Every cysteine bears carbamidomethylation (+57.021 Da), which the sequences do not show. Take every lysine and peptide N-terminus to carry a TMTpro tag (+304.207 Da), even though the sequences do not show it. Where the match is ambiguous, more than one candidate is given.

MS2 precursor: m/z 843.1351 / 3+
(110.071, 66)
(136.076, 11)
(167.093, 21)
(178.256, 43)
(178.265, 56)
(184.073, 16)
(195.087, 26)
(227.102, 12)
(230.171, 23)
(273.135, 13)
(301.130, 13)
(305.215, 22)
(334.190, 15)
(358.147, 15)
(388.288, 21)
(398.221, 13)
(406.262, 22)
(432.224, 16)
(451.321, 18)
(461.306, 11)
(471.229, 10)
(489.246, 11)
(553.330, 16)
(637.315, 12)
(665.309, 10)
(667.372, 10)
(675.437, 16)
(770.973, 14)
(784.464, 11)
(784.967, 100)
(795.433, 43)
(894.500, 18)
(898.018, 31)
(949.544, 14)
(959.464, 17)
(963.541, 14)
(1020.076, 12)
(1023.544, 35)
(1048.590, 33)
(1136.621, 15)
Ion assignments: 432.224 = y3, 489.246 = y4, 959.464 = y8, 406.262 = b1, 553.330 = b2, 667.372 = b3, 795.433 = b4, 894.500 = b5, 1023.544 = b6, 1136.621 = b7, 784.967 = b8++, 898.018 = b10++, 963.541 = b11++, 1020.076 = b12++, 1048.590 = b13++, 471.229 = y8-H2O++, 167.093 = int. GH-CO, 195.087 = int. GH, 227.102 = int. PE, 273.135 = int. HY-CO, 301.130 = int. HY, 665.309 = int. PEMIGH, 675.437 = int. EIK, 110.071 = imm H, 136.076 = imm Y, 305.215 = intact tag
Peptide candidates:
  TFNQVEIKPEMIGHYL (99%)
Modifications: only the fixed ones | Elemental formula: C104[13C]14H185N23[15N]4O31S | Calculated mass: 2526.3802 Da | Explained intensity: 68% | Bonds covered: 12 of 15 | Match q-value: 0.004 | Cleavage: one end was not made by the enzyme | Order not shown by the fragments: P9-E10, H14-L16

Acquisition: Sample organism: Mus musculus. Experimental condition: material: heart. Proteolysis: trypsin. The instrument was Orbitrap Fusion Lumos, and the fragmentation method was HCD.